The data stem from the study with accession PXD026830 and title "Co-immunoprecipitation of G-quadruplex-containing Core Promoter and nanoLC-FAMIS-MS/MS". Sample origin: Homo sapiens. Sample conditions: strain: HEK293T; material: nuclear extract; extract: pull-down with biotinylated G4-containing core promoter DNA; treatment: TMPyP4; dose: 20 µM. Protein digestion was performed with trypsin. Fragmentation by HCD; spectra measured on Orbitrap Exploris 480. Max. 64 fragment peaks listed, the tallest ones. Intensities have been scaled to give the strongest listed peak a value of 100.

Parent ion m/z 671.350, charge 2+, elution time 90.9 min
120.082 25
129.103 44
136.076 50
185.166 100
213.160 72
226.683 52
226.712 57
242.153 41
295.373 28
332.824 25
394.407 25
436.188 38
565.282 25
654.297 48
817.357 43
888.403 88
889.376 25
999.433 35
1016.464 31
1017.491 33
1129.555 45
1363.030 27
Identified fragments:
y3+ 436.188
y5+ 654.297
y6+ 817.357
y7+ 888.403
y8+ 1016.464
y9+ 1129.555
y9++ 565.282
b2+ 213.160
y1-H2O+ 129.103
y8-NH3+ 999.433
a2+ 185.166
int. IQ 242.153
immonium F 120.082
immonium Y 136.076
Matches:
* LVIQAYFAC(cam)EK: 0.90
Mods: carbamidomethylation on C9
Explained intensity: 72%
Backbone bonds with an ion: 6 of 10
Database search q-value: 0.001
Order not shown by the fragments: L1-V2, F7-A8, C9-K11